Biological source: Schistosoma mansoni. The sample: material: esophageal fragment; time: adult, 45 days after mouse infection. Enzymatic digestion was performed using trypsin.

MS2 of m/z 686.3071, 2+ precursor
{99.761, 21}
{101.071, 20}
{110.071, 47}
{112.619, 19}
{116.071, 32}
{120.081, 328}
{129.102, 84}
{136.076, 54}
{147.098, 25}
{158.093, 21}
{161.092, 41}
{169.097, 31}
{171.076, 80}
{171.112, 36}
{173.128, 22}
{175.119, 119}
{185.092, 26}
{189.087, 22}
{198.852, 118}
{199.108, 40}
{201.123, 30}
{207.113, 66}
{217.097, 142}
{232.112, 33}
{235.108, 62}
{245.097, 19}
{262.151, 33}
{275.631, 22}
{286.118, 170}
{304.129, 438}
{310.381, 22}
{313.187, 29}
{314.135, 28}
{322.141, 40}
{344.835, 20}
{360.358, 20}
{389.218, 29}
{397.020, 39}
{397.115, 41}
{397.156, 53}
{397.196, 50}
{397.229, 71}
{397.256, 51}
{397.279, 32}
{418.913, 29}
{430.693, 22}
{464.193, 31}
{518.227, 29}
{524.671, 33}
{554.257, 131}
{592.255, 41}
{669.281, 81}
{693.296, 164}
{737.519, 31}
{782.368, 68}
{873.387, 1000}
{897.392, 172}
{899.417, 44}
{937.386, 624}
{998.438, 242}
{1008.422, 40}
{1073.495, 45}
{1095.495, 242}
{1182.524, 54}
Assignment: FSSLPM(+15.99)TQC(+57.02)ER
Confidence in the match: highly likely
PTMs: oxidation on M6 and carbamidomethylation on C9
Matched intensity: 53%
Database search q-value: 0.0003
Source protein: Collagen IV NC1 domain-containing protein (A0A5K4EZW0)
Measured neutral mass: 1370.600 Da
Peak identities:
- 101.071: imm(Q)
- 120.081: imm(F)
- 158.093: y1-NH3
- 175.119: y1
- 207.113: a2
- 217.097: b2-H2O
- 235.108: b2
- 304.129: b3-H2O
- 322.141: b3
- 464.193: y3
- 592.255: y4
- 693.296: y5
- 873.387: y7-CH4SO
- 937.386: y7